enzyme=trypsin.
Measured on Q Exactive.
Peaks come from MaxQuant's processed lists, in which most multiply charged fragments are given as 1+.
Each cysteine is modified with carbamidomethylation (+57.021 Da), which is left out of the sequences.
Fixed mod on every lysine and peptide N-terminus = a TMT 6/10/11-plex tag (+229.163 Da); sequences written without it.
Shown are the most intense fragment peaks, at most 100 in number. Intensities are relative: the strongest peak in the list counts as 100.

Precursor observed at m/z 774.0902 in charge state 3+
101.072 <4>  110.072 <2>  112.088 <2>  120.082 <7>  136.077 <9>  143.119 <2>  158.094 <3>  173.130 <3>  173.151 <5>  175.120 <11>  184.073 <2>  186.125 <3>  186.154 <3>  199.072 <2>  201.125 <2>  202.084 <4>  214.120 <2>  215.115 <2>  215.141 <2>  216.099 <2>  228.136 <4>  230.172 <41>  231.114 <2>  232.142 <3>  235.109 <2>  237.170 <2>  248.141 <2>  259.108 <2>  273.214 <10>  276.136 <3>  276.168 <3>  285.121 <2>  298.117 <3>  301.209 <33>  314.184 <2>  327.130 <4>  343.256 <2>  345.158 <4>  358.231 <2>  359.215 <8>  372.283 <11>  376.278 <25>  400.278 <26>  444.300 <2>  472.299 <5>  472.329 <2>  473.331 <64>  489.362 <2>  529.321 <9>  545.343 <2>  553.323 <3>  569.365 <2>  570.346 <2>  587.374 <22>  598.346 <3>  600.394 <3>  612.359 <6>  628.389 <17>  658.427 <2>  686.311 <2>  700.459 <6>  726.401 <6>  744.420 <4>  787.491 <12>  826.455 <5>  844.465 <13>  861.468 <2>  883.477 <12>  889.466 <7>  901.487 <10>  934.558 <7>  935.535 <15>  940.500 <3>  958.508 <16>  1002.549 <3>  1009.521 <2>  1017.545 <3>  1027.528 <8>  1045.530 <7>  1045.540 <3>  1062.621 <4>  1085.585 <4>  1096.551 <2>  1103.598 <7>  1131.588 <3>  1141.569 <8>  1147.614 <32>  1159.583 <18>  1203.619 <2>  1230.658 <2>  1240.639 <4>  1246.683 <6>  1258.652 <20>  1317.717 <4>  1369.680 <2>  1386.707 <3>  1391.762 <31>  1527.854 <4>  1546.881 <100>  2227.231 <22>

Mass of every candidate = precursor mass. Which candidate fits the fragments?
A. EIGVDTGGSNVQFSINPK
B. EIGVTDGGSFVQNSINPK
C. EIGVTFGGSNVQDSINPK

EIGVDTGGSNVQFSINPK, choice A. Tally of matched b and y ions: 19 for A, 14 for B and 10 for C.

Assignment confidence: very strong, 99%
Peaks accounted for: 101.07 immonium Q, 120.08 immonium F, 184.07 internal-GGS-H2O, 202.08 internal-GGS, 216.10 internal-TGG, 230.17 intact tag, 237.17 y2++, 359.22 b1, 376.28 y1, 444.30 a2, 472.30 b2, 473.33 y2, 529.32 b3, 569.37 y3-H2O, 570.35 y3-NH3, 587.37 y3, 600.39 a4, 628.39 b4, 700.46 y4, 787.49 y5, 826.46 b6-H2O, 844.47 b6, 883.48 b7-H2O, 901.49 b7, 934.56 y6, 940.50 b8-H2O, 958.51 b8, 1017.55 a9, 1027.53 b9-H2O, 1045.54 b9, 1062.62 y7, 1131.59 a10, 1141.57 b10-H2O, 1159.58 b10, 1230.66 a11, 1240.64 b11-H2O, 1258.65 b11, 1369.68 b12-NH3, 1386.71 b12